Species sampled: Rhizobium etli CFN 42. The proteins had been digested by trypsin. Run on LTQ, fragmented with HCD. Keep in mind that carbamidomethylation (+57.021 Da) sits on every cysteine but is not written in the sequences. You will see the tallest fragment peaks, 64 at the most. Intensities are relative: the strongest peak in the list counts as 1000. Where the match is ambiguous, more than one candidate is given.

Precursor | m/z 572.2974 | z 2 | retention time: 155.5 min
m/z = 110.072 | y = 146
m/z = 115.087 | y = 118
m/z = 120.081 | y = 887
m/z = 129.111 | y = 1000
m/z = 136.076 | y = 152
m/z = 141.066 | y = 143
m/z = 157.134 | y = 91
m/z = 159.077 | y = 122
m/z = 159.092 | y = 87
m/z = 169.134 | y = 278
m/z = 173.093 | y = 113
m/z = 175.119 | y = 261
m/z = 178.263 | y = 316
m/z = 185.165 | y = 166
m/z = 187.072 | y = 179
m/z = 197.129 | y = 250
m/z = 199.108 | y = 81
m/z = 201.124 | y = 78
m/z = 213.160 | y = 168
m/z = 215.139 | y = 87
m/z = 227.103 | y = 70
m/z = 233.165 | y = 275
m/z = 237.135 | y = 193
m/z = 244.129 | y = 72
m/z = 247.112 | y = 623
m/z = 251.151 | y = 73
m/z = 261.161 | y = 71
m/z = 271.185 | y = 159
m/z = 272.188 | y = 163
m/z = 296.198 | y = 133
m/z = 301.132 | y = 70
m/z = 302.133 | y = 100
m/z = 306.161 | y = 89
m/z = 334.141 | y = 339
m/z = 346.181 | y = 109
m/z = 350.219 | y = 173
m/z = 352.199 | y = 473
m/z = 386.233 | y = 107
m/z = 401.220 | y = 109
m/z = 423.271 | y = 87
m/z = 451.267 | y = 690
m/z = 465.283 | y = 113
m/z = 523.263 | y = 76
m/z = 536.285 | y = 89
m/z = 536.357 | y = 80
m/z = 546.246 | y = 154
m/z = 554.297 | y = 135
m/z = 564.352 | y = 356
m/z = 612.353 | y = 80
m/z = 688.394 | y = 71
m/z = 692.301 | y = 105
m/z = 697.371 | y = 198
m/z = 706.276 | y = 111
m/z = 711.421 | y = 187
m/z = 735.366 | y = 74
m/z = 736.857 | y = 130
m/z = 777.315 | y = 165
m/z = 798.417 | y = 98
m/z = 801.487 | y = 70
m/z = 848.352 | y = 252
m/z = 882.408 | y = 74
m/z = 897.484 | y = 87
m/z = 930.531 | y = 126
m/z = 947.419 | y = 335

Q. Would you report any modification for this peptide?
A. The answer is no.

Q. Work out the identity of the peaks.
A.
mz,ion
120.081,immonium F
451.267,int(TLHV)
247.112,y2
352.199,int(TLH)
334.141,b3
697.371,y6
187.072,b2
350.219,int(LHV)
110.072,immonium H
159.077,a2
465.283,int(ITLH)
346.181,y3
798.417,b7
897.484,b8

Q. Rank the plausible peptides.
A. ADFITLHVPM, 98%